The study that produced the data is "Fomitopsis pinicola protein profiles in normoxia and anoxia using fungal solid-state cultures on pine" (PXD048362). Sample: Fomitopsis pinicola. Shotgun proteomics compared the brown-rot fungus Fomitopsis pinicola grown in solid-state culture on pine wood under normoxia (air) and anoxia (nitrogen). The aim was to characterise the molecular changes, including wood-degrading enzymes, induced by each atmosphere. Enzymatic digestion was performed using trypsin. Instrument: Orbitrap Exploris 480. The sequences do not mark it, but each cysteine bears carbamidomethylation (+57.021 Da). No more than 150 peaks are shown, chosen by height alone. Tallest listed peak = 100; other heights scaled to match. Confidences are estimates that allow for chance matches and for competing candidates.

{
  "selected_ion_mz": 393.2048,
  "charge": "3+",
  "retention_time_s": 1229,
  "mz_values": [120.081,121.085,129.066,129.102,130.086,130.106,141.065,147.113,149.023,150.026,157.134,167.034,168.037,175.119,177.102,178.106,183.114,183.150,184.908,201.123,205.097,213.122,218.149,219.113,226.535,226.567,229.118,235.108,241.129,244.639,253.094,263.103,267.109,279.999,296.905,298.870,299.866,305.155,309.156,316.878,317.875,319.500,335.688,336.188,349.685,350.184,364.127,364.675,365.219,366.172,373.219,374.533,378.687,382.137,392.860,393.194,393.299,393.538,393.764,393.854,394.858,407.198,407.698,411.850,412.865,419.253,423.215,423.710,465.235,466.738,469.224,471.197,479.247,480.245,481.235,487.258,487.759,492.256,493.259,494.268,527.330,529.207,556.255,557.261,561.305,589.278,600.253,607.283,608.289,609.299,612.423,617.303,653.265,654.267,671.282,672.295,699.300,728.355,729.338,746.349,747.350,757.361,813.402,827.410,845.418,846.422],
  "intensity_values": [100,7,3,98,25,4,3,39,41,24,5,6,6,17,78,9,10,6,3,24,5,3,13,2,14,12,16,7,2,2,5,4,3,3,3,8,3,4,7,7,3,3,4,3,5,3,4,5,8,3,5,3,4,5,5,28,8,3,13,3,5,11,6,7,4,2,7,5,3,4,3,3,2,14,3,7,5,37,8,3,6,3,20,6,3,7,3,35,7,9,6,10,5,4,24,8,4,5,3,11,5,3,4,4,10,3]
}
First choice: GFKVEHDFAK (confident)
Theoretical neutral mass: 1176.5928 Da
Error: -0.2 ppm
Matched intensity: 54%
Observed mass: 1176.593 Da
Ions assigned: 120.081 imm F; 121.085 imm F isotope; 129.102 y1-H2O; 130.086 y1-NH3; 130.106 y1-H2O isotope; 147.113 y1; 177.102 a2; 178.106 a2 isotope; 183.114 y3^2+; 201.123 y2-NH3; 205.097 b2; 218.149 y2; 219.113 int. FA; 229.118 int. VE; 235.108 int. DF-CO; 253.094 int. HD; 263.103 int. DF; 267.109 int. EH; 309.156 y5^2+; 349.685 b6^2+; 350.184 b6^2+ isotope; 364.127 int. EHD-H2O; 364.675 y6-H2O^2+; 365.219 y3; 382.137 int. EHD; 407.198 b7^2+; 407.698 b7^2+ isotope; 423.215 y7^2+; 471.197 int. HDFA; 480.245 y4; 487.258 y8^2+; 487.759 y8^2+ isotope; 529.207 int. EHDF; 561.305 b5; 617.303 y5; 746.349 y6; 747.350 y6 isotope; 827.410 y7-H2O; 845.418 y7; 846.422 y7 isotope